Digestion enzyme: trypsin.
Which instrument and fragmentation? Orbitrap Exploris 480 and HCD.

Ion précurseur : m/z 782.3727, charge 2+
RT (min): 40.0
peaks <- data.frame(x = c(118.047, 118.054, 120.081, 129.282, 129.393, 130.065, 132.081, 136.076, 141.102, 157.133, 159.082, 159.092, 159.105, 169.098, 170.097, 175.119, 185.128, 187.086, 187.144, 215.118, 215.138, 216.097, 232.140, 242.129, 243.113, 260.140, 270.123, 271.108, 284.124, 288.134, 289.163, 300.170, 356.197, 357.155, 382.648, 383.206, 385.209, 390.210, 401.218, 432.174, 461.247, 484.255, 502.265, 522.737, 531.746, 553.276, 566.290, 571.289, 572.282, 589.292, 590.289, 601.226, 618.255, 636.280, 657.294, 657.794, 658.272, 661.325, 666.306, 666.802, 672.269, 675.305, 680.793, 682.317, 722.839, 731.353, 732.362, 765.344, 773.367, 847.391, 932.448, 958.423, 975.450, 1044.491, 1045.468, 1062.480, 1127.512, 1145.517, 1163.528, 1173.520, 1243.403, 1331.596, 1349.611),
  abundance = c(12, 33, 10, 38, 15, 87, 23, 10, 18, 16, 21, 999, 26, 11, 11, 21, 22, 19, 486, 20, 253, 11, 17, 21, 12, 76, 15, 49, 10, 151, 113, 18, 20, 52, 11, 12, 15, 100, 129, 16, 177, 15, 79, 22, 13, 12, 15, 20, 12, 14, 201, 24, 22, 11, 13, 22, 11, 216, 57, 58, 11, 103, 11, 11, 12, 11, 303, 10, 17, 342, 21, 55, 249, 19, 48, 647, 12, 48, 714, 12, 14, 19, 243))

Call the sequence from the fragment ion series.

A precursor at m/z 782.3727 with charge 2+ means a neutral mass of 1562.731 Da.

Start at 19.018 (water plus a proton) and follow the y series from the C-terminus:
y1 175.119: +156.101 = R
y2 232.140: +57.021 = G
y3 289.163: +57.023 = G
y4 390.210: +101.047 = T
y5 461.247: +71.037 = A
y6 590.289: +129.042 = E
y7 661.325: +71.036 = A
y8 732.362: +71.037 = A
y9 847.391: +115.029 = D
y10 975.450: +128.059 = Q
y11 1062.480: +87.030 = S
y12 1163.528: +101.048 = T
y13 1349.611: +186.083 = W
What remains between the final y ion and the whole peptide (MH+)? 214.13 = a gap that may be L/I + T (this step gives no order)

b ions, from the N-terminus, starting at a proton (1.007):
b2 215.138: +214.131 = a gap that may be L/I + T (this step gives no order)
b3 401.218: +186.080 = W
b4 502.265: +101.047 = T
b5 589.292: +87.027 = S

These steps get as far as <gap 214.131>WTSQDAAEATGGR, leaving the gaps open.

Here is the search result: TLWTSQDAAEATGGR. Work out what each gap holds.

214.131: TL, 214.132 by calculation
The peptide's calculated mass is 1562.732 Da.

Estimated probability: 99%
Peaks accounted for:
  175.119 y1
  232.140 y2
  289.163 y3
  390.210 y4
  461.247 y5
  590.289 y6
  661.325 y7
  732.362 y8
  847.391 y9
  975.450 y10
  1062.480 y11
  531.746 y11^2+
  1163.528 y12
  1349.611 y13
  675.305 y13^2+
  215.138 b2
  401.218 b3
  502.265 b4
  589.292 b5
  572.282 y6-H2O
  958.423 y10-NH3
  522.737 y11-H2O^2+
  1145.517 y12-H2O
  1331.596 y13-H2O
  666.306 y13-H2O^2+
  722.839 y14-H2O^2+
  383.206 b3-H2O
  484.255 b4-H2O
  571.289 b5-H2O
  187.144 a2
  773.367 precursor-H2O^2+
  216.097 internal-SQ
  260.140 internal-WT-CO
  270.123 internal-WT-H2O
  288.134 internal-WT
  300.170 internal-LW
  432.174 internal-TSQD
  159.092 W immonium
  666.802 y13-H2O^2+ isotope